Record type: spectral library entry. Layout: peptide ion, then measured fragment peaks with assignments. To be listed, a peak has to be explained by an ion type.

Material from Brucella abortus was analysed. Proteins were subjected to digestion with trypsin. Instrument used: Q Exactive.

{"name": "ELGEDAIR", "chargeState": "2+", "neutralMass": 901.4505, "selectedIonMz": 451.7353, "mz": [157.134, 158.093, 159.077, 175.120, 185.129, 187.072, 215.140, 225.124, 243.135, 271.177, 284.088, 288.204, 300.156, 302.099, 321.665, 359.241, 373.136, 474.268, 585.303, 603.312, 642.324, 660.333, 773.414], "rel": [10, 2, 13, 30, 6, 27, 59, 22, 2, 5, 5, 12, 1, 9, 4, 44, 6, 69, 11, 11, 13, 100, 4], "ann": ["int(AI-CO)", "y1-NH3", "int(GE-CO)", "y1", "int(AI)", "int(GE)", "a2", "b2-H2O", "b2", "y2-NH3", "int(GED-H2O)", "y2", "b3", "int(GED)", "y6-H2O^2", "y3", "int(GEDA)", "y4", "y5-H2O", "y5", "y6-H2O", "y6", "y7"]}
Confidence: high, 99%

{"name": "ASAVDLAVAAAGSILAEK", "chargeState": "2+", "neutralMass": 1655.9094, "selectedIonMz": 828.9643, "mz": [147.113, 159.077, 212.103, 229.119, 230.114, 258.146, 286.140, 300.156, 301.188, 311.173, 329.183, 347.193, 373.172, 399.224, 426.199, 442.268, 444.211, 460.277, 539.285, 557.290, 573.362, 610.318, 628.331, 660.393, 709.387, 717.416, 727.395, 788.454, 798.440, 859.490, 869.471, 930.521, 1029.594, 1100.633, 1213.708, 1328.740], "rel": [9, 4, 36, 4, 21, 11, 12, 15, 14, 4, 12, 22, 11, 9, 12, 4, 14, 25, 20, 15, 9, 14, 18, 9, 4, 34, 9, 38, 7, 58, 5, 100, 69, 56, 16, 27], "ann": ["y1", "b2", "b3-H2O", "int(DL)", "b3", "y2-H2O", "int(AVD)", "int(DLA)", "a4", "b4-H2O", "b4", "y3", "int(SAVD)", "int(AVDL)", "b5-H2O", "y4-H2O", "b5", "y4", "b6-H2O", "b6", "y5", "b7-H2O", "b7", "y6", "b8-H2O", "y7", "b8", "y8", "b9", "y9", "b10", "y10", "y11", "y12", "y13", "y14"]}
Confidence: high, 99%

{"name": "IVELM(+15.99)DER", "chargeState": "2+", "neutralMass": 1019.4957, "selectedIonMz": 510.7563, "mz": [175.119, 185.165, 304.163, 615.310, 744.354, 808.353, 907.420], "rel": [28, 100, 56, 17, 74, 74, 20], "ann": ["y1", "a2", "y2", "y5-CH4SO", "y6-CH4SO", "y6", "y7"]}
Confidence: high, 99%

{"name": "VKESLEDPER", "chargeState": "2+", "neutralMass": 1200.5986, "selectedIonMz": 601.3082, "mz": [175.119, 211.144, 228.171, 240.134, 258.146, 339.203, 357.214, 384.188, 401.215, 516.242, 542.773, 543.265, 551.773, 557.330, 592.305, 645.286, 758.369, 801.403, 828.368, 845.403, 956.434, 957.422, 974.444], "rel": [16, 2, 15, 7, 2, 4, 14, 7, 100, 11, 1, 2, 22, 2, 2, 13, 13, 7, 2, 50, 17, 4, 97], "ann": ["y1", "b2-NH3", "b2", "int(KE-H2O)", "int(KE)", "b3-H2O", "b3", "y3-NH3", "y3", "y4", "y9-H2O^2", "y9-NH3^2", "y9^2", "b5", "parent-H2O^2", "y5", "y6", "b7", "y7-NH3", "y7", "y8-H2O", "y8-NH3", "y8"]}
Confidence: high, 99%

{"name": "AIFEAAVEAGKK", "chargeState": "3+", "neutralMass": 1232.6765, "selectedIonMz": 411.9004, "mz": [120.081, 129.103, 143.118, 147.113, 157.134, 171.113, 185.129, 249.124, 275.209, 277.119, 332.229, 348.158, 403.264, 442.747, 514.298, 532.312, 631.384, 702.419, 773.453, 902.495], "rel": [98, 32, 6, 5, 100, 4, 12, 58, 4, 45, 11, 14, 28, 4, 11, 24, 24, 30, 77, 18], "ann": ["imm(F)", "y1-H2O", "int(AV-CO)", "y1", "a2", "int(AV)", "b2", "int(FE-CO)", "y2", "int(FE)", "y3", "int(FEA)", "y4", "y9-H2O^2", "y5-H2O", "y5", "y6", "y7", "y8", "y9"]}
Confidence: high, 99%